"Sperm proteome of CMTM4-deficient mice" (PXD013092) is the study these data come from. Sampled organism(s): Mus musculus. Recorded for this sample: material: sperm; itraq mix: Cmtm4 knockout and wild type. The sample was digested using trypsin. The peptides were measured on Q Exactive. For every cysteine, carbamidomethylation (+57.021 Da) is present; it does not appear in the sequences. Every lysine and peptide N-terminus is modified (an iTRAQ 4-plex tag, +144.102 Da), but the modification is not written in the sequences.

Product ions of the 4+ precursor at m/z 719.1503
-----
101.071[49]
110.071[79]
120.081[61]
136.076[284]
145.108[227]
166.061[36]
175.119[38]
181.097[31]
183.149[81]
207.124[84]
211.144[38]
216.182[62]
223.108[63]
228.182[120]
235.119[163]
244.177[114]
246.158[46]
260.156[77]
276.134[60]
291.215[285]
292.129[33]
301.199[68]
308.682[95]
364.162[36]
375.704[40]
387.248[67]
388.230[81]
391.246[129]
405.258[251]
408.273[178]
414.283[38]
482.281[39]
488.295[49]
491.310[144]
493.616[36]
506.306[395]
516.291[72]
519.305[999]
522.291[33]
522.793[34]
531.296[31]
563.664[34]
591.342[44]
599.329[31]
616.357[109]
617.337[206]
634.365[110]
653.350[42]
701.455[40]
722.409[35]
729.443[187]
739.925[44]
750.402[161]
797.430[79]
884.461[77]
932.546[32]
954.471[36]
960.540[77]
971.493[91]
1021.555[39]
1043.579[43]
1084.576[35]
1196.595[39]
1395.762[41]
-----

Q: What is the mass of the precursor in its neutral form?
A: The calculation (m/z − 1.00728) × 4 returns 2872.572 Da.

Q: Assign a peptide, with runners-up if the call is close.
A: VFQPLPHENKPLTLSSYQTNK
Confidence: 99%

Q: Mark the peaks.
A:
mz,ion
291.22,y1
405.26,y2
506.31,y3
634.37,y4
797.43,y5
884.46,y6
971.49,y7
1084.58,y8
1395.76,y11
244.18,b1
391.25,b2
519.31,b3
616.36,b4
729.44,b5
482.28,b7++
739.93,b10++
493.62,b10+++
563.66,b12+++
387.25,y2-H2O
388.23,y2-NH3
488.30,y3-H2O
617.34,y4-NH3
308.68,y4-H2O++
954.47,y7-NH3
599.33,b4-NH3
216.18,a1
491.31,a3
183.15,PL-CO internal
207.12,PH-CO internal
211.14,PL internal
235.12,PH internal
276.13,FQ internal
292.13,YQ internal
364.16,PHE internal
516.29,ENK internal
653.35,HENK internal
750.40,PHENK internal
101.07,imm(Q)
110.07,imm(H)
120.08,imm(F)
136.08,imm(Y)
145.11,tag ion